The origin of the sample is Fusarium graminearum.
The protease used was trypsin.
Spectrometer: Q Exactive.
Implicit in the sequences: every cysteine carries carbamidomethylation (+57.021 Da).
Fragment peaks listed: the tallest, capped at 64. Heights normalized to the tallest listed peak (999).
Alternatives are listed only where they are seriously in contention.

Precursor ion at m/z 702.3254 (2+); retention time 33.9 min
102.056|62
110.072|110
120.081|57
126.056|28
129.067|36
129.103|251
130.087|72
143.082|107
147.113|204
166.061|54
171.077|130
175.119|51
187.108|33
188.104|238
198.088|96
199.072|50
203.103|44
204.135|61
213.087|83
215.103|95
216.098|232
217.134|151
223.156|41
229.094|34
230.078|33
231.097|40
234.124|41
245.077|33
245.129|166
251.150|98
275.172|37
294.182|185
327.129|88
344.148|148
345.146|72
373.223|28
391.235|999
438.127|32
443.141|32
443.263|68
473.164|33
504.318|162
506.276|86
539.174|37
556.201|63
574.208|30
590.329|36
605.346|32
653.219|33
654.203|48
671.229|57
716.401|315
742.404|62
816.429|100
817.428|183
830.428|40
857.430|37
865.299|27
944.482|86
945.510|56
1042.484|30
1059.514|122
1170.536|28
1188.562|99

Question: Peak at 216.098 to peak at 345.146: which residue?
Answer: They sit 129.048 apart, and that matches glutamate (E) (residue mass 129.043).

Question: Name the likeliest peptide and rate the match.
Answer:
1) NTEDNNPDIPFK (prob. 99%)

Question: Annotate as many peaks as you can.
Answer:
102.056 imm(E)
120.081 imm(F)
129.103 y1-H2O
130.087 y1-NH3
147.113 y1
188.104 a2
198.088 b2-H2O
199.072 b2-NH3
203.103 internal TE-CO
213.087 internal PD
216.098 b2
217.134 internal PF-CO
229.094 internal NN
230.078 internal DN
231.097 internal TE
245.077 internal ED
245.129 internal PF
294.182 y2
327.129 b3-H2O
345.146 b3
373.223 y3-H2O
391.235 y3
443.141 b4-NH3
473.164 internal EDNN
504.318 y4
556.201 b5-H2O
574.208 b5
671.229 b6-NH3
716.401 y6
944.482 y8
1042.484 y9-NH3
1059.514 y9
1170.536 y10-H2O
1188.562 y10
Probable second peptide in the scan: VDELKPEFPAAGK (2+), giving y2 204.135, b2 215.103, y3 275.172, b3 344.148, y5 443.263, y6 590.329, y8 816.429